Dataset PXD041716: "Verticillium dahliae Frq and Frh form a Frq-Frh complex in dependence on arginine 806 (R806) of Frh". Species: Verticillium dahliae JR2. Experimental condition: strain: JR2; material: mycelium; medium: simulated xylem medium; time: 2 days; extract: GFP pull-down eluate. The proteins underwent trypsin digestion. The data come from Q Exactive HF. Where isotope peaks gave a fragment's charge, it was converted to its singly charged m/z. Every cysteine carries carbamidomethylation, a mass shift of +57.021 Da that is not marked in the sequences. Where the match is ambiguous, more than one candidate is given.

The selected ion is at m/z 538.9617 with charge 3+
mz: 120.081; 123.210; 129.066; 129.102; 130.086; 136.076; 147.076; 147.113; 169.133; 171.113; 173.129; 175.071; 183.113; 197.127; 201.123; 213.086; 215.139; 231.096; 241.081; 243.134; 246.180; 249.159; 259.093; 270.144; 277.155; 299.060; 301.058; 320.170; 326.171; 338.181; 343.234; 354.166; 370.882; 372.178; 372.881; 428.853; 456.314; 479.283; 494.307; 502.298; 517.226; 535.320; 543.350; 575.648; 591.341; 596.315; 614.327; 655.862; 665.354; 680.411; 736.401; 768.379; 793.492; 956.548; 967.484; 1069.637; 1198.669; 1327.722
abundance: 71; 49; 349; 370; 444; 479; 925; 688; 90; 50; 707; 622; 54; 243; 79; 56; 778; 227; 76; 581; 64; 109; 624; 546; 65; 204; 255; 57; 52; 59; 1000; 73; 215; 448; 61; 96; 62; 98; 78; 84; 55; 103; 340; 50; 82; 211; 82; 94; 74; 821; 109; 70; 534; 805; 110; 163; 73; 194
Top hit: SSIEEIYLHSLPVK
Confidence: very strong, 99%
Alternatives: n/a
Mods: none
Chemical formula: C74H119N17O23
Calculated mass: 1613.8665 Da
Source protein: Small ribosomal subunit protein uS5 (BJF96_g712, A0A2J8FMG1)
Residues: 59-72
Organism: Verticillium dahliae
Assigned peaks: 129.102 = y1-H2O | 130.086 = y1-NH3 | 136.076 = immonium Y | 147.076 = a2 | 147.113 = y1 | 169.133 = int PV-CO | 173.129 = int SI-CO | 175.071 = b2 | 183.113 = int SI-H2O | 197.127 = int PV | 201.123 = int SI | 215.139 = int IE-CO | 231.096 = int EE-CO | 241.081 = int EE-H2O | 243.134 = int IE | 246.180 = y2 | 249.159 = int IY-CO | 259.093 = int EE | 270.144 = b3-H2O | 277.155 = int IY | 320.170 = int LHS-H2O | 338.181 = int LHS | 343.234 = y3 | 354.166 = int IEE-H2O | 372.178 = int IEE | 456.314 = y4 | 535.320 = y9^2 | 543.350 = y5 | 591.341 = y10-NH3^2 | 655.862 = y11-NH3^2 | 680.411 = y6 | 793.492 = y7 | 956.548 = y8 | 1069.637 = y9 | 1198.669 = y10 | 1327.722 = y11